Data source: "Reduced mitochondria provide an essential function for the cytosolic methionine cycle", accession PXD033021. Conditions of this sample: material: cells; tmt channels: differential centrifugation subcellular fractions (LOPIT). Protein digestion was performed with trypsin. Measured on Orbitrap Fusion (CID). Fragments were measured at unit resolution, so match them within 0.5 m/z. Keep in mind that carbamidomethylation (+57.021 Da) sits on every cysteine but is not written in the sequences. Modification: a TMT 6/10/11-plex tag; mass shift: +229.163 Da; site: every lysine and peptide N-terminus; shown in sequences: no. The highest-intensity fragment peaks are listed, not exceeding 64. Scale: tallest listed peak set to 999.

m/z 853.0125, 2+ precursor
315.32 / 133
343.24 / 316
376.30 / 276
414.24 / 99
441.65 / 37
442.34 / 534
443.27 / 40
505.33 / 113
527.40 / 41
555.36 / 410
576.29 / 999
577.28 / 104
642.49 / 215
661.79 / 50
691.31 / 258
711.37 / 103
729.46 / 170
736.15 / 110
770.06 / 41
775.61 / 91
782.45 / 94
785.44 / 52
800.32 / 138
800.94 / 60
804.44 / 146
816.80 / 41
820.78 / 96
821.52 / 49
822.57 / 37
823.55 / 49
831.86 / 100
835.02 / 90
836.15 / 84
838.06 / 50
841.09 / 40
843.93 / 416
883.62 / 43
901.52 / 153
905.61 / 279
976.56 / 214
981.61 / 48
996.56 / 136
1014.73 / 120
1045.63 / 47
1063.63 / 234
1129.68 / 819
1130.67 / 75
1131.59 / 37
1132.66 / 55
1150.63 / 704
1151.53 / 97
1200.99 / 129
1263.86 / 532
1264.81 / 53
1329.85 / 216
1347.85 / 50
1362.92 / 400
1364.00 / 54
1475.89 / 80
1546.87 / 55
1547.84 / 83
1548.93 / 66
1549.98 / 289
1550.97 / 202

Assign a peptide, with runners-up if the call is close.
* LVISSATLDAEK | 0.99

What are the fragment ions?
376.30 [y1] | 505.33 [y2] | 576.29 [y3] | 691.31 [y4] | 804.44 [y5] | 905.61 [y6] | 976.56 [y7] | 1063.63 [y8] | 1150.63 [y9] | 1263.86 [y10] | 1362.92 [y11] | 343.24 [b1] | 442.34 [b2] | 555.36 [b3] | 642.49 [b4] | 729.46 [b5] | 901.52 [b7] | 1014.73 [b8] | 1129.68 [b9] | 1329.85 [b11] | 1045.63 [y8-18] | 1132.66 [y9-18] | 711.37 [b5-18] | 782.45 [b6-18] | 883.62 [b7-18] | 996.56 [b8-18] | 315.32 [a1] | 414.24 [a2] | 527.40 [a3] | 843.93 [precursor-18^2+] | 443.27 [b2 M+1] | 577.28 [y3 M+1] | 1130.67 [b9 M+1] | 1151.53 [y9 M+1] | 1264.81 [y10 M+1] | 1364.00 [y11 M+1]